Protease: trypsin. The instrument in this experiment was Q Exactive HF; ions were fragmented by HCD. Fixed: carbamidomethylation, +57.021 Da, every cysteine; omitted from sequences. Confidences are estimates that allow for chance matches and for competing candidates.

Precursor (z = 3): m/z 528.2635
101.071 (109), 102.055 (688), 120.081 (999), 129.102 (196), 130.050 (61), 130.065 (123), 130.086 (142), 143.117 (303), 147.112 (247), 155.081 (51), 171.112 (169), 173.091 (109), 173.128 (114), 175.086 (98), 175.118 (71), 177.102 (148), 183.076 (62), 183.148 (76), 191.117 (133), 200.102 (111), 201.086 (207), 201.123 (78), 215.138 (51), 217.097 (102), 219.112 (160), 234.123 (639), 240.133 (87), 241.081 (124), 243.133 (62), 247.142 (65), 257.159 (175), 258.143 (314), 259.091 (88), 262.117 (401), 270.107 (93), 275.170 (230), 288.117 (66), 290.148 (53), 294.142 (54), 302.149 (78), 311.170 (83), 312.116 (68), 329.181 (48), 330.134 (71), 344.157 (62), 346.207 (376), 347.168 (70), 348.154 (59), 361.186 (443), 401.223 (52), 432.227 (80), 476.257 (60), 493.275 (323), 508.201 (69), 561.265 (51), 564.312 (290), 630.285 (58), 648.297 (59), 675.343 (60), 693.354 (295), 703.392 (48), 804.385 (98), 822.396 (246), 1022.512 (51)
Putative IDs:
- NFVAESIEEAFAQK (about even, 50%)
- NFVAESLEEAFAQK (about even, 50%)
These differ only by I and L, which have the same mass.
Peak assignments (first sequence):
Imm-F 120.081
Imm-E 102.055
a2+ 234.123
b3+ 361.186
b2+ 262.117
y3+ 346.207
y4+ 493.275
y2-NH3+ 258.143
int(VA-CO) 143.117
y6+ 693.354
y5+ 564.312
y1+ 147.112
y7+ 822.396
y2+ 275.170
int(AE) 201.086
y1-H2O+ 129.102
y2-H2O+ 257.159
int(VA) 171.112
int(AF) 219.112
y1-NH3+ 130.086
int(AF-CO) 191.117
int(EE-H2O) 241.081
int(SI-CO) 173.128
int(AQ) 200.102
int(AE-CO) 173.091
Imm-Q 101.071
y7-H2O+ 804.385
int(AES-H2O) 270.107
int(EE) 259.091
b4+ 432.227
int(SI) 201.123
int(FAQ) 347.168
int(AES) 288.117
y4++ 247.142
int(IE) 243.133
b3-NH3+ 344.157
int(AE-H2O) 183.076
y6-H2O+ 675.343
int(EAF) 348.154
b6+ 648.297
b6-H2O+ 630.285
int(AFA) 290.148
int(IE-CO) 215.138
y9+ 1022.512
b5+ 561.265
y3-NH3+ 329.181